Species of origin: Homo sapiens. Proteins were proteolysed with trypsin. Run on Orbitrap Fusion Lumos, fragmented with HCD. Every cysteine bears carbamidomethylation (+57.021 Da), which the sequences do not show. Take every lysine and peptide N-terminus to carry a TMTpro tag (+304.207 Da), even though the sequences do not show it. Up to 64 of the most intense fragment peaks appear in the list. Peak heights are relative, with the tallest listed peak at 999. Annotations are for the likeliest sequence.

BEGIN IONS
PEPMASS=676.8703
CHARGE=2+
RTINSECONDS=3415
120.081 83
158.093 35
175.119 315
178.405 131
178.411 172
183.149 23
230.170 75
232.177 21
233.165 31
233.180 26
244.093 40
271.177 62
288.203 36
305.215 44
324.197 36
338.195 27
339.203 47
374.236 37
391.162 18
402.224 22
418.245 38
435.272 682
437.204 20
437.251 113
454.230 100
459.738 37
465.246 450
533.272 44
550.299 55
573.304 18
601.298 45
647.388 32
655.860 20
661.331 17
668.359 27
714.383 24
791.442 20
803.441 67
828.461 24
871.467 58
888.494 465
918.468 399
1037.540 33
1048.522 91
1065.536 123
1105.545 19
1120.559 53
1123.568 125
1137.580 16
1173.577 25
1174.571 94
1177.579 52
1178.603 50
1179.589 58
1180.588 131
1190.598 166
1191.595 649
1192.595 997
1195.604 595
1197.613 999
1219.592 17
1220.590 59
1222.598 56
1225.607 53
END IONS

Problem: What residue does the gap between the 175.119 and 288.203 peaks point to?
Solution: The residue matching the gap of 113.084 is leucine or isoleucine (L/I), residue mass 113.084.

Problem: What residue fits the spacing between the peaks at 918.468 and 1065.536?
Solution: Taking the difference yields 147.068, in agreement with phenylalanine (F), residue mass 147.068.

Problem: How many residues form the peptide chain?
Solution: Residues: 8.

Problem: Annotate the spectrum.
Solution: y(1) +R = 175.12, y(2) +L = 288.20, y(3) +F = 435.27, y(4) +D = 550.30, y(6) +LQ = 791.44, y(7) +P = 888.49, b(1) +C = 465.25, b(4) +PLQ = 803.44, b(5) +D = 918.47, b(6) +F = 1065.54, y(1)-NH3 = 158.09, y(2)-NH3 = 271.18, y(3)-NH3 = 418.25, y(4)-NH3 = 533.27, y(5)-NH3 = 661.33, y(7)-NH3 = 871.47, a(1) = 437.25, a(3) = 647.39, a(6) = 1037.54, precursor-NH3^2 = 668.36, int PLQ = 339.20, int QDF = 391.16, int PLQD = 454.23, int PLQDF = 601.30, int PLQDFL = 714.38, imm. F = 120.08, cleaved tag = 305.22

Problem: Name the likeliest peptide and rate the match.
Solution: CPLQDFLR
Estimated confidence: 0.99